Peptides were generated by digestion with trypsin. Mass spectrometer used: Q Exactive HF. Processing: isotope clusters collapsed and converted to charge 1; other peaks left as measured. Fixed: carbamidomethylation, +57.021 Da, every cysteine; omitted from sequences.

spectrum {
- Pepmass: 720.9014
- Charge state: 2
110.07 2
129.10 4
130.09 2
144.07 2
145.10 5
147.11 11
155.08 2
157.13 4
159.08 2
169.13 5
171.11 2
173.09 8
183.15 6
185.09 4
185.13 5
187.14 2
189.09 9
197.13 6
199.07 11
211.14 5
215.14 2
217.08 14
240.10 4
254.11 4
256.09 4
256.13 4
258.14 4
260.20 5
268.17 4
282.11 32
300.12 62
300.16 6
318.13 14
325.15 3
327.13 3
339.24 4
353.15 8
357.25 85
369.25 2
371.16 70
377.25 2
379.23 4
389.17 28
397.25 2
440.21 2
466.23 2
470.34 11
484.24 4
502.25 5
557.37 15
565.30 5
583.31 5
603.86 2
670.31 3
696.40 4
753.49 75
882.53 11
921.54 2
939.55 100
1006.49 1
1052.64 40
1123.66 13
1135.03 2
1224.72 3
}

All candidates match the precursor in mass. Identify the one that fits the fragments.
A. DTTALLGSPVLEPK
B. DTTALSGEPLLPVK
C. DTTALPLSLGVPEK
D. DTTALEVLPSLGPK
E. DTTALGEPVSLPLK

Candidate E: DTTALGEPVSLPLK.

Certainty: 0.99
Annotation: 129.10 y1-H2O; 130.09 y1-NH3; 145.10 internal TA-CO; 147.11 y1; 155.08 internal TA-H2O; 157.13 internal AL-CO; 169.13 internal PV-CO; 171.11 internal LG; 173.09 internal TA; 183.15 internal LP-CO; 185.13 internal AL; 189.09 a2; 197.13 internal PV; 199.07 b2-H2O; 211.14 internal LP; 217.08 b2; 260.20 y2; 300.12 b3-H2O; 300.16 internal LGE; 318.13 b3; 339.24 y3-H2O; 357.25 y3; 371.16 b4-H2O; 377.25 y7^2+; 389.17 b4; 397.25 internal PVSL; 470.34 y4; 484.24 b5-H2O; 502.25 b5; 557.37 y5; 603.86 y12-H2O^2+; 670.31 b7-H2O; 753.49 y7; 882.53 y8; 921.54 y9-H2O; 939.55 y9; 1052.64 y10; 1123.66 y11; 1224.72 y12